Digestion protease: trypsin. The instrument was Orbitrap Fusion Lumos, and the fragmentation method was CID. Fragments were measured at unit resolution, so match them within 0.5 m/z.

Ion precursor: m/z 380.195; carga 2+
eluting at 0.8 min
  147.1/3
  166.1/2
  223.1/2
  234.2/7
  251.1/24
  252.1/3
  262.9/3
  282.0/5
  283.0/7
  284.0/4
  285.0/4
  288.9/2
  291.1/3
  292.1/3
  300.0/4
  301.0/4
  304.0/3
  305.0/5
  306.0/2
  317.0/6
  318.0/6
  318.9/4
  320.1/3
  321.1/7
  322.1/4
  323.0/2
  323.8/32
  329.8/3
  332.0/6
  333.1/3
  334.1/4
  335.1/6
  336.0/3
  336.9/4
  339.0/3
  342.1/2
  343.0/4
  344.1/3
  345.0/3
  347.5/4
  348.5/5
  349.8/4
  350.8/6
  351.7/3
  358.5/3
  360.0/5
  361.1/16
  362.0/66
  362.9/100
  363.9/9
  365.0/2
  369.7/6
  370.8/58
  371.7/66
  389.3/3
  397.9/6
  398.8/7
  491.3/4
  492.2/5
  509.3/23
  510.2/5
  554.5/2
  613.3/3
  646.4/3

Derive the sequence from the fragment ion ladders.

Given a precursor m/z of 380.195 and a charge of 2+, the neutral mass equals 758.375 Da.

y ladder, read from the C-terminal end, beginning with water plus a proton (19.018):
y1 147.1: +128.1 = K/Q
y2 234.2: +87.1 = S
y3 321.1: +86.9 = S
y5 509.3: +188.2 = a gap that fits G + M, or S + T (order open)
y6 646.4: +137.1 = H
Intact peptide (MH+) less the final y ion: 113.0 = L/I

b-ion series, N-terminus onward, starting at 1.007 (a proton):
b2 251.1: +250.1 = a gap that fits C + F, or C + M(+15.99), or H + L/I, or S + Y (order open)
b ion 613.3: +362.2 = a gap, not read here
End of the b ladder to MH+ - H2O: 128.1 = K/Q

Combined: LH[188.2 Da]SS(K/Q). These steps give only the mass of each gap. L stands for leucine or isoleucine, which have the same mass.

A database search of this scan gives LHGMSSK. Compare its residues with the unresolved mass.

188.2 = GM (calculated 188.062)
The whole peptide comes to 758.375 Da, against 758.375 measured.

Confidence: 95%
Peak identities:
| m/z | ion |
|---|---|
| 147.1 | y1 |
| 223.1 | a2 |
| 234.2 | y2 |
| 251.1 | b2 |
| 321.1 | y3 |
| 323.8 | y6(2+) |
| 370.8 | prec-H2O(2+) |
| 491.3 | y5-H2O |
| 509.3 | y5 |
| 510.2 | y5 isotope |
| 613.3 | b6 |
| 646.4 | y6 |